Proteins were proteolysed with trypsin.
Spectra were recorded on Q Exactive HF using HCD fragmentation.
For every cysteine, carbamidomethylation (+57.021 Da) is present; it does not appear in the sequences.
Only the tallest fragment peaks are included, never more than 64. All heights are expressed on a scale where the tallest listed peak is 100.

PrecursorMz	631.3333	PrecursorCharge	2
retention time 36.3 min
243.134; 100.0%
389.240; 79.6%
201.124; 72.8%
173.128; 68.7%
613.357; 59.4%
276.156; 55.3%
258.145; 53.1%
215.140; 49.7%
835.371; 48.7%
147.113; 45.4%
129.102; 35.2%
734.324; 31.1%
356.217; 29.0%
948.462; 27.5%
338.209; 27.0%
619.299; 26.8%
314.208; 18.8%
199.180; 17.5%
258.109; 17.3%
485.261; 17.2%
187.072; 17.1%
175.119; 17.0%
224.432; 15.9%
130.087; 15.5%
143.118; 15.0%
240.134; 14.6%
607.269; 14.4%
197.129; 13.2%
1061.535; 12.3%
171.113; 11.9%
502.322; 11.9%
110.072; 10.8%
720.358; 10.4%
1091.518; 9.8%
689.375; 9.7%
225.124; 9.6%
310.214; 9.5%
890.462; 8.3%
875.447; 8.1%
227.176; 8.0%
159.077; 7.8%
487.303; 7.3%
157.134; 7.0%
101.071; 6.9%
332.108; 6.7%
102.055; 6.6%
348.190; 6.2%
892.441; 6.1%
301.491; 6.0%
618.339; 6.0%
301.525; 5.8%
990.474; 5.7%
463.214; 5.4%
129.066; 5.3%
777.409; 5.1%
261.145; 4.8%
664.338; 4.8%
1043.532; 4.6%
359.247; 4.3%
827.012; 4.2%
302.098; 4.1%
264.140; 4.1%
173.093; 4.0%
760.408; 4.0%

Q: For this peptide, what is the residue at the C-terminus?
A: Arginine, written R.

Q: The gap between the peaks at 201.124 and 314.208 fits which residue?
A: The difference is 113.084, which corresponds to leucine or isoleucine (L/I), residue mass 113.084.

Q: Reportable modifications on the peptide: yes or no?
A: Yes (deamidation on N6).

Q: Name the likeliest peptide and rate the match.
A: TVILTN(+0.98)GCGGLR
Est. probability: 99%

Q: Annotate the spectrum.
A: 175.12: y1, 619.30: y6, 734.32: y7, 835.37: y8, 948.46: y9, 1061.54: y10, 201.12: b2, 314.21: b3, 1043.53: y10-H2O, 173.13: a2

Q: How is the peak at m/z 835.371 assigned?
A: m/z 835.371 is y8: the last 8 residues (TNGCGGLR), charge 1+.